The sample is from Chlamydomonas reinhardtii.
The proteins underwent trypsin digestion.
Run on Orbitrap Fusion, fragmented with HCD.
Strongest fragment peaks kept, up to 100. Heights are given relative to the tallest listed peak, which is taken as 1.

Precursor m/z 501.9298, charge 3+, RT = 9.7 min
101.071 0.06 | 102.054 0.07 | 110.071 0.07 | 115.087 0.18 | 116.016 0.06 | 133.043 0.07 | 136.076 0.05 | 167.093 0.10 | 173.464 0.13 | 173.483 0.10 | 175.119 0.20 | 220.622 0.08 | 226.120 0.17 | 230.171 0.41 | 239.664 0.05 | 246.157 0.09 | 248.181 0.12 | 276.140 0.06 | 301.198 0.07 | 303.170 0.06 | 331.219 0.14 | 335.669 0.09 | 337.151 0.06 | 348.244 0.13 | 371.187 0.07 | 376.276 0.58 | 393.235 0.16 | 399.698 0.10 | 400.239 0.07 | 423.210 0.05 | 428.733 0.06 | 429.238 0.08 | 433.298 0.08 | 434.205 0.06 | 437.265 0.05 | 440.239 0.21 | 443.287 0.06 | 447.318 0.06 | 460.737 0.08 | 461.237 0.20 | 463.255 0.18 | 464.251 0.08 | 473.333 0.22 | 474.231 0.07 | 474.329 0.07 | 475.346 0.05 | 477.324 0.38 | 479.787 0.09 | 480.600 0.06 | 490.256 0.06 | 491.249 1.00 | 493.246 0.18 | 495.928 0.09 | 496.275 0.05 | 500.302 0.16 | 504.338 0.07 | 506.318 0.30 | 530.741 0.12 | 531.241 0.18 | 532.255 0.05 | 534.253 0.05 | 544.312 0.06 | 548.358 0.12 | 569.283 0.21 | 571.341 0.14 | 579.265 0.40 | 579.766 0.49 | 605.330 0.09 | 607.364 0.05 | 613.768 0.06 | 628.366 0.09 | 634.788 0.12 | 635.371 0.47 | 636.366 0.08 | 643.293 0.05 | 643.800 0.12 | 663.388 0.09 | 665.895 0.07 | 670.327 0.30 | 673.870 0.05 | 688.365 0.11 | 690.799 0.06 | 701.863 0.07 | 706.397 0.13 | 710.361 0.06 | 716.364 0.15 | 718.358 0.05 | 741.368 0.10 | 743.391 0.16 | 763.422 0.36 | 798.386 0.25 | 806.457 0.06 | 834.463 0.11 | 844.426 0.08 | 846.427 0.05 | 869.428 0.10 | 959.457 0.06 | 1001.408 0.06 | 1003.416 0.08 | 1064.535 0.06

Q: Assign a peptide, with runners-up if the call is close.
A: [+229.1629]-YIEAGATEH[+57.0215]AR
Match confidence: 0.90

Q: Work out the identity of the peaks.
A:
- 102.054: immonium E
- 110.071: immonium H
- 136.076: immonium Y
- 175.119: y1
- 220.622: y3 2+
- 230.171: cleaved tag
- 246.157: y2
- 276.140: y4-H2O 2+
- 335.669: y5 2+
- 371.187: y6 2+
- 393.235: b1
- 399.698: y7 2+
- 423.210: y3-NH3
- 440.239: y3
- 495.928: p-H2O 3+
- 506.318: b2
- 569.283: y4
- 607.364: a3
- 635.371: b3
- 670.327: y5
- 706.397: b4
- 741.368: y6
- 763.422: b5
- 798.386: y7
- 834.463: b6
- 869.428: y8
- 1064.535: b8